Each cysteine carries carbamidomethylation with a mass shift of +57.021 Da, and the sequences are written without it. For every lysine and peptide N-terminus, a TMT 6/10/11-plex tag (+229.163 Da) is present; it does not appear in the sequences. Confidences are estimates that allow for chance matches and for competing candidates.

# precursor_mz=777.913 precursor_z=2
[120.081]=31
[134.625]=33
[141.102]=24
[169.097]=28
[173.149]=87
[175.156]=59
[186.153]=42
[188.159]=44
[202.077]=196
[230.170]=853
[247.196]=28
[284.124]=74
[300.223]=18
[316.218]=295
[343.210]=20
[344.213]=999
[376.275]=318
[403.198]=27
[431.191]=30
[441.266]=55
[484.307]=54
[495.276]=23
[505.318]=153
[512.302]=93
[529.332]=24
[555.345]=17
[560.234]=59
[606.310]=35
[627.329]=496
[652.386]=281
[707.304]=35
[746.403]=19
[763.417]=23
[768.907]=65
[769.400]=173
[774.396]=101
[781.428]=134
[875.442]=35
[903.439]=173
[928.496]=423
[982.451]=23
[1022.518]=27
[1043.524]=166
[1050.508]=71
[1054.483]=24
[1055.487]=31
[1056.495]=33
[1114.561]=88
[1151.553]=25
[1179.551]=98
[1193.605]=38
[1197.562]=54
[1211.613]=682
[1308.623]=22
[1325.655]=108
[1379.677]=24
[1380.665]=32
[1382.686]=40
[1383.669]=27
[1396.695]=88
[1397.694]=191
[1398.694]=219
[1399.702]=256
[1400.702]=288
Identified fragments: 376.275 (y1 +K), 505.318 (y2 +E), 652.386 (y3 +F), 781.428 (y4 +E), 928.496 (y5 +F), 1043.524 (y6 +D), 1114.561 (y7 +A), 1211.613 (y8 +P), 606.310 (y8(2+)), 344.213 (b1 +N), 441.266 (b2 +P), 512.302 (b3 +A), 627.329 (b4 +D), 774.396 (b5 +F), 903.439 (b6 +E), 1050.508 (b7 +F), 1179.551 (b8 +E), 763.417 (y4-H2O), 1193.605 (y8-H2O), 495.276 (b3-NH3), 316.218 (a1), 484.307 (a3), 746.403 (a5), 875.442 (a6), 1022.518 (a7), 1151.553 (a8), 768.907 (prec-H2O(2+)), 769.400 (prec-NH3(2+)), 141.102 (PA-CO internal), 169.097 (PA internal), 284.124 (PAD internal), 431.191 (PADF internal), 560.234 (PADFE internal), 707.304 (PADFEF internal), 120.081 (imm. F), 230.170 (whole tag)
Candidate: NPADFEFEK
Conf.: 99%
Could also be: nothing close
Mods: only the fixed ones
Bond coverage: 8 of 8
Measured neutral mass: 1553.811 Da
Residues whose order the peaks leave open: none

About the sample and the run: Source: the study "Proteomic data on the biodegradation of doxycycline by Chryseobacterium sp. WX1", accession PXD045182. organism=Chryseobacterium sp. P567. Protease: trypsin. These are HCD spectra acquired on Orbitrap Exploris 480.